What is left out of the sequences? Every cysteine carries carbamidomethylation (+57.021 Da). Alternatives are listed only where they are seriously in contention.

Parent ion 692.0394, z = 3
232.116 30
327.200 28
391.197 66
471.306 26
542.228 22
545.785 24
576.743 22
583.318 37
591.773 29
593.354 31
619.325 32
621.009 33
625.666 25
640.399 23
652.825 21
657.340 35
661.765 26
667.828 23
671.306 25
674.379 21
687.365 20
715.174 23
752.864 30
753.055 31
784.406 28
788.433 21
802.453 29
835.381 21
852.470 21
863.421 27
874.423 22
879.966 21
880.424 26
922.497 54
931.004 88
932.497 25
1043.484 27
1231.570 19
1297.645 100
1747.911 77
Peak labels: 619.325 -> y5, 880.424 -> y7, 1043.484 -> y8, 1747.911 -> y14, 931.004 -> y15++, 327.200 -> b3, 752.864 -> y12-NH3++, 922.497 -> y15-NH3++, 788.433 -> b7-NH3
Best candidate: NVLIIHDLIYFNNSKDR, 90%
Mods: none
Mass error: -2.1 ppm
Cleavages seen: 5 of 16
From protein: Candidate alpha-glycosyltransferase Glycosyltransferase family 4 (Fjoh_0340, A5FN35)
Position in protein: 99-115
Species: Flavobacterium johnsoniae

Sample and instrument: Species sampled: Flavobacterium johnsoniae. Proteolytic enzyme: trypsin. The mass spectrometer was timsTOF Pro.